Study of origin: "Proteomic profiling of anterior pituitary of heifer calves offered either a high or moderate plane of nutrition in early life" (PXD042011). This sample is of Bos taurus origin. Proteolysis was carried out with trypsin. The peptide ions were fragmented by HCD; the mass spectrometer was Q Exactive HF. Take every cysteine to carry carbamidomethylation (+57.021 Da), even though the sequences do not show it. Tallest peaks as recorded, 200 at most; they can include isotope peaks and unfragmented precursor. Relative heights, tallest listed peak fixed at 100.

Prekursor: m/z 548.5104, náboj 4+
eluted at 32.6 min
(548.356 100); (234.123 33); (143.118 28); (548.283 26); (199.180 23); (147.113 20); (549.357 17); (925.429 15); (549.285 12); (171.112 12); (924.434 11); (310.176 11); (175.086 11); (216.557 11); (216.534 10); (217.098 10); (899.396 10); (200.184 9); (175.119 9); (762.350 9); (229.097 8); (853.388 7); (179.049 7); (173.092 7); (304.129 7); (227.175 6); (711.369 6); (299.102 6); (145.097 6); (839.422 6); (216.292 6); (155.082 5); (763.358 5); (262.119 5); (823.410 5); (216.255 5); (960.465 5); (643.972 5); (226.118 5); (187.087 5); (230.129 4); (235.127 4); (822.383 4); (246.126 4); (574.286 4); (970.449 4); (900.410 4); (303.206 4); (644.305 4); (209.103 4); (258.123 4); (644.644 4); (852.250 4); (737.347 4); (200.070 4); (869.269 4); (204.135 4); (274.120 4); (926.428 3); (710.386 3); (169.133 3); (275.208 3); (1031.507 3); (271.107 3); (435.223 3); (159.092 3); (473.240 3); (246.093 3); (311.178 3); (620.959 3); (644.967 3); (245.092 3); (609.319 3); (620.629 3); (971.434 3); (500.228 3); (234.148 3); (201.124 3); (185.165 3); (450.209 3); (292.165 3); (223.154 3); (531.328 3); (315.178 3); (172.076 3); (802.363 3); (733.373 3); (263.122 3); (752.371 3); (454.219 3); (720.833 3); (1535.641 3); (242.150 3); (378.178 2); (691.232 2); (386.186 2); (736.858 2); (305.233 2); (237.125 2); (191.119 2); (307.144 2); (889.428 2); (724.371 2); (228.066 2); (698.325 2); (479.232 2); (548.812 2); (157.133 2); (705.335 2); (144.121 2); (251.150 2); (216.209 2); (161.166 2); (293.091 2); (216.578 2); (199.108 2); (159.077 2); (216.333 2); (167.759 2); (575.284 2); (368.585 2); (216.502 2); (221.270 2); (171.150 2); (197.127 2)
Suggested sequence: NFASRPYTFHAHGMTYYK
Conf.: 99%
Other candidates: nothing close
Mods: none; Precursor mass error: +0.9 ppm; Measured neutral mass: 2190.012 Da; Order not fixed by the main ion series: N1-F2, A3-H10
Assigned peaks: y1 = 147.11 | a2 = 234.12 | a2 M+1 = 235.13 | y3^2+ = 237.13 | b2-NH3 = 245.09 | b2 = 262.12 | y2-H2O = 292.17 | y2 = 310.18 | y2 M+1 = 311.18 | int ASR = 315.18 | y7^2+ = 450.21 | y3 = 473.24 | y4 = 574.29 | y16^3+ = 643.97 | y16^3+ M+1 = 644.31 | y16^3+ M+2 = 644.64 | y5 = 705.34 | y6 = 762.35 | y6 M+1 = 763.36 | y7 = 899.40 | y8 = 970.45